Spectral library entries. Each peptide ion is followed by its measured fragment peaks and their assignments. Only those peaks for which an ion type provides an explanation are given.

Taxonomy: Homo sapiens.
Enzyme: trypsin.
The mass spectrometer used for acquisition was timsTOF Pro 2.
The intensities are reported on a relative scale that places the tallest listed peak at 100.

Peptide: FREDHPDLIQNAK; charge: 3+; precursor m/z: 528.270
427.230 16 int. IQNA
449.199 10 b(7)^2+
460.248 10 y(4)
505.740 13 b(8)^2+
548.244 63 b(4)
657.309 14 a(5)
668.287 11 b(5)-NH3
685.307 81 b(5)
686.421 9 y(6)
784.419 9 y(7)-NH3
801.444 28 y(7)
1010.470 7 b(8)
1123.554 20 b(9)
1365.631 15 b(11)
1582.799 100 precursor
Assignment confidence: high

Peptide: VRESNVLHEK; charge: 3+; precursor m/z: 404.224
276.155 8 y(2)
398.548 9 precursor-NH3^3+
413.214 21 y(3)
472.245 12 b(4)
526.304 34 y(4)
532.770 7 b(9)^2+
569.267 18 b(5)-NH3
586.294 100 b(5)
Assignment confidence: high